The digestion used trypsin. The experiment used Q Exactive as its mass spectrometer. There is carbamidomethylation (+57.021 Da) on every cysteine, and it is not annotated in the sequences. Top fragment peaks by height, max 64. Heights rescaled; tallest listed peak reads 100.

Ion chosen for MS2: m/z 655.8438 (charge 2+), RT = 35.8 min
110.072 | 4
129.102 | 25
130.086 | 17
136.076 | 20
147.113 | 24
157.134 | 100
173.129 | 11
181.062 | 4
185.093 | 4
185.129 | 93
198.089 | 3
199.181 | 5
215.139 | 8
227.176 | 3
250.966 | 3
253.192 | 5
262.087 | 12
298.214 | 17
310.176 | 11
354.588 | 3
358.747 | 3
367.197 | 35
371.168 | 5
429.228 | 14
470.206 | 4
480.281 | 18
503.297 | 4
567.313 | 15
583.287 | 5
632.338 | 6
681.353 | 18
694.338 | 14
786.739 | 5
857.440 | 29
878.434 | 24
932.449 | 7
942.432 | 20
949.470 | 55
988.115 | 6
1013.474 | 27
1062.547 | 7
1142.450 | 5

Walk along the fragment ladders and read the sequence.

Precursor at m/z 655.8438 and 2+, hence neutral mass 1309.673 Da.

From a start of water plus a proton (19.018), the y ions read from the C-terminal end:
y1 147.113: +128.095 = K
y2 310.176: +163.063 = Y
y3 367.197: +57.021 = G
y4 480.281: +113.084 = L/I
y5 567.313: +87.032 = S
y6 681.353: +114.040 = N
y8 942.432: +261.079 = perhaps C(+57.02) + T, or M(+15.99) + N (order unknown)
y9 1013.474: +71.042 = A
Between the last y ion and the whole peptide (MH+): 297.21 = an unresolved gap

Series: b; read from: N-terminus; start: a proton (1.007):
b2 185.129: +184.122 = perhaps A + L/I (order unknown)
b3 298.214: +113.085 = L/I

Result: <184.122>LA<261.079>NSLGYK, incomplete where a mass is shown. L = Leu or Ile.

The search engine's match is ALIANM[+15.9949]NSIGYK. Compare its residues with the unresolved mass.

AL accounts for the 184.122 gap (calc. 184.121).
NM[+15.9949] accounts for the 261.079 gap (calc. 261.078).
Calculated mass 1309.670 Da; observed 1309.673 Da.

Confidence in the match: high, 99%
Matched peaks: y(1)-H2O+ (129.10); y(1)-NH3+ (130.09); imm Y (136.08); y(1)+ (147.11); a(2)+ (157.13); b(2)+ (185.13); int LI-CO (199.18); int LI (227.18); int NM[+15.9949] (262.09); b(3)+ (298.21); y(2)+ (310.18); y(3)+ (367.20); y(4)+ (480.28); y(5)+ (567.31); y(6)+ (681.35); y(8)-CH4SO+ (878.43); y(8)+ (942.43); y(9)-CH4SO+ (949.47); y(9)+ (1013.47)